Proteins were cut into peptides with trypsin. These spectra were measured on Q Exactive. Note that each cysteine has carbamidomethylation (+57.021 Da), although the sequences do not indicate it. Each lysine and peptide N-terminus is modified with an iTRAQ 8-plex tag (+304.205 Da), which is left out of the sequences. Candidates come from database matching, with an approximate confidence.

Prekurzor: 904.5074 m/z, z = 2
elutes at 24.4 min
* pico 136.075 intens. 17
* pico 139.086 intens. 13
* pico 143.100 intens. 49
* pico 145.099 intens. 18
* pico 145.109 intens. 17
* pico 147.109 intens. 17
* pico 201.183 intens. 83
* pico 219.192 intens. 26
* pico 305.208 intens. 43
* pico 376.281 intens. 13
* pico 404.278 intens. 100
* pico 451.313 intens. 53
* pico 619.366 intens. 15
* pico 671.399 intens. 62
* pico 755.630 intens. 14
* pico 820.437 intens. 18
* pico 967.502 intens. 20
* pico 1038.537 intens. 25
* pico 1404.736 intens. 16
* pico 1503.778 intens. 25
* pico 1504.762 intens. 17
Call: VSQSNFAVGYK
Confidence in the match: 99%
Modifications: only the fixed ones; Calculated monoisotopic mass: 1807.0090 Da; Bond coverage: 7 of 10; Species: Ctenopharyngodon idella; Observed mass: 1807.000 Da; Residues whose order the peaks leave open: S2-Q3, S4-N5, G9-Y10
Ion assignments:
* pico 136.075 intens. 17 Y immonium
* pico 139.086 intens. 13 ?
* pico 143.100 intens. 49 ?
* pico 145.099 intens. 18 ?
* pico 145.109 intens. 17 ?
* pico 147.109 intens. 17 ?
* pico 201.183 intens. 83 ?
* pico 219.192 intens. 26 ?
* pico 305.208 intens. 43 cleaved tag
* pico 376.281 intens. 13 a_1
* pico 404.278 intens. 100 b_1
* pico 451.313 intens. 53 y_1
* pico 619.366 intens. 15 b_3
* pico 671.399 intens. 62 y_3
* pico 755.630 intens. 14 ?
* pico 820.437 intens. 18 b_5
* pico 967.502 intens. 20 b_6
* pico 1038.537 intens. 25 b_7
* pico 1404.736 intens. 16 y_10
* pico 1503.778 intens. 25 ?
* pico 1504.762 intens. 17 ?